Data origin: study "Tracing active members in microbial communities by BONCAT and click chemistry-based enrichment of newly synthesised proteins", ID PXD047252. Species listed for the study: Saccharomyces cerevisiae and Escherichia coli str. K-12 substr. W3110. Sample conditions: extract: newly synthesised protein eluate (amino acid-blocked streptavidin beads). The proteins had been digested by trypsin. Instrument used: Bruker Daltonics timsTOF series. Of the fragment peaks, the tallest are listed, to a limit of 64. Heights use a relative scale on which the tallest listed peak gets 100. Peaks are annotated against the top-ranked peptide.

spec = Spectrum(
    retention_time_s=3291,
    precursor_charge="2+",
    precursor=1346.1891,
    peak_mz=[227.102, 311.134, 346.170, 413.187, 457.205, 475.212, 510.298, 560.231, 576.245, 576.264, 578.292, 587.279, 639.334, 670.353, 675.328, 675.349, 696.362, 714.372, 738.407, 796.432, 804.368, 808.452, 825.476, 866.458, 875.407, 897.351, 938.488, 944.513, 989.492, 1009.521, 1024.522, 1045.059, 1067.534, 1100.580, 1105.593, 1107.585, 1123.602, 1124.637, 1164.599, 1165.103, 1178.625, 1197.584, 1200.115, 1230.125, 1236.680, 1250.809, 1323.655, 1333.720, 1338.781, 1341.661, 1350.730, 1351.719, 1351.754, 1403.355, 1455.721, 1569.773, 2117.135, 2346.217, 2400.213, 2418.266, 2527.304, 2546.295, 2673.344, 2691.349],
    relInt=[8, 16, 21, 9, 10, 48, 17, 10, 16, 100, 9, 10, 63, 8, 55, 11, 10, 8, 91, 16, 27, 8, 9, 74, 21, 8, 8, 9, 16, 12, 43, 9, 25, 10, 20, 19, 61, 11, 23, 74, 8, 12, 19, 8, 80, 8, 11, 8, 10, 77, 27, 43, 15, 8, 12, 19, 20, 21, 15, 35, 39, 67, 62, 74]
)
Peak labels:
- 346.17: y4
- 475.21: y5
- 576.26: y6
- 675.33: y7
- 804.37: y8
- 875.41: y9
- 1341.66: y13
- 1455.72: y14
- 639.33: b6
- 738.41: b7
- 866.46: b9
- 1024.52: b11
- 1123.60: b12
- 1236.68: b13
- 1350.73: b14
- 2346.22: b23
- 457.21: y5-H2O
- 1323.66: y13-H2O
- 1105.59: b12-H2O
- 1333.72: b14-NH3
- 2400.21: b24-NH3
- 2527.30: b26-H2O
- 227.10: int(PE)
Peptide: EVPEAIVGAGTVLNPQQLAEVTEAGAQ 95%
Chemical formula: C116H191N31O42
Share of listed intensity explained: 54%
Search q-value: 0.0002
Organism: Escherichia coli
Observed mass: 2690.364 Da
Residues the ladder does not order: E1-I6, G8-A9, G10-T11, P15-L18, A24-Q27